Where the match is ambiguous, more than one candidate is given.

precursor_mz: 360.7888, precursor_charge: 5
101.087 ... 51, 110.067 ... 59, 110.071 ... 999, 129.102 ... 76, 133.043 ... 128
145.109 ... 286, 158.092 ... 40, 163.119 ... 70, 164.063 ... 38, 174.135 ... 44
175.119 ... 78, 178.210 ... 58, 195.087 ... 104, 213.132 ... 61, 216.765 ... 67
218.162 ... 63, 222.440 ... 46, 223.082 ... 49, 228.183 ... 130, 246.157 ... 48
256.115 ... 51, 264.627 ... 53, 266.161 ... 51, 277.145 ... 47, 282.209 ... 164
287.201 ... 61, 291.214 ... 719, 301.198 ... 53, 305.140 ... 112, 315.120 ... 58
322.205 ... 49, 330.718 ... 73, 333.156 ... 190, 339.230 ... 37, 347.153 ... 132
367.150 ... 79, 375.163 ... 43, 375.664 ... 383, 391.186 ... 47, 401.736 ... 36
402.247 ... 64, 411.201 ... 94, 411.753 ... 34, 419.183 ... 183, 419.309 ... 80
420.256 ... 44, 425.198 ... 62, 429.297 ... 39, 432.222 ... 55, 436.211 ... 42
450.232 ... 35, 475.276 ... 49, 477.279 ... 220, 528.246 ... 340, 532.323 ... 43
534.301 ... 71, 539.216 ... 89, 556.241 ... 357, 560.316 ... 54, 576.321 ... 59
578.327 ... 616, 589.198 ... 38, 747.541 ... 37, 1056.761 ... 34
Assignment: (itraq4)-C(cam)NHHGVC(cam)NNK(itraq4)K(itraq4) (99%)
Backbone bonds with an ion: 9 of 10
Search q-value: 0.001
Species: Mus musculus
Measured neutral mass: 1798.908 Da
Order not shown by the fragments: C7-N8
Assignments: y1 = 291.214; y2^2+ = 282.209; y3^2+ = 339.230; b1 = 305.140; b2 = 419.183; b3 = 556.241; b4^2+ = 347.153; b5^2+ = 375.664; b6^2+ = 425.198; b8^3+ = 375.163; y3-NH3^2+ = 330.718; b3-NH3 = 539.216; b5-NH3^2+ = 367.150; a1 = 277.145; a2 = 391.186; a3 = 528.246; HG internal = 195.087; imm. H = 110.071; imm. C(cam) = 133.043; cleaved tag = 145.109

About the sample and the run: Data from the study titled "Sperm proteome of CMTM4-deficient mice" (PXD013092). The sample is from Mus musculus. Conditions of this sample: material: sperm; itraq mix: Cmtm4 knockout and wild type. The digesting enzyme was trypsin. Spectra were acquired on Q Exactive.